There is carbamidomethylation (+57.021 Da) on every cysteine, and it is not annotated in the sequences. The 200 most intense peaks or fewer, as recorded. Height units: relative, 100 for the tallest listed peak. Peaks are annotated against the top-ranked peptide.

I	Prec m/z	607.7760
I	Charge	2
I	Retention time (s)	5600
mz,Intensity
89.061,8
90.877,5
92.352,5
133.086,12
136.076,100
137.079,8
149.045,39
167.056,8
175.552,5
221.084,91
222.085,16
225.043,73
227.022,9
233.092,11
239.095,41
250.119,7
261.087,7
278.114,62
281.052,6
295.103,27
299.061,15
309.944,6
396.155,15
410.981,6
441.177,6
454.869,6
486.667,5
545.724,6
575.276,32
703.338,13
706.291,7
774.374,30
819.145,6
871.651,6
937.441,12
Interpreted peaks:
immonium Y	136.076
immonium Y iso1	137.079
a(2)+	250.119
b(2)-NH3+	261.087
b(2)+	278.114
b(3)+	441.177
y(5)+	575.276
y(6)+	703.338
y(7)+	774.374
y(8)+	937.441
Sequence: YNYAQANNEK
Confidence: high, 90%
Other contenders: none
Modified residues: none; Elemental formula: C52H75N15O19; Calculated monoisotopic mass: 1213.5364 Da; Matched intensity: 39%; Cleavages seen: 4 of 9; Observed mass: 1213.537 Da

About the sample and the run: The sample: organism: Helicobacter pylori. Enzymatic digestion was performed using trypsin.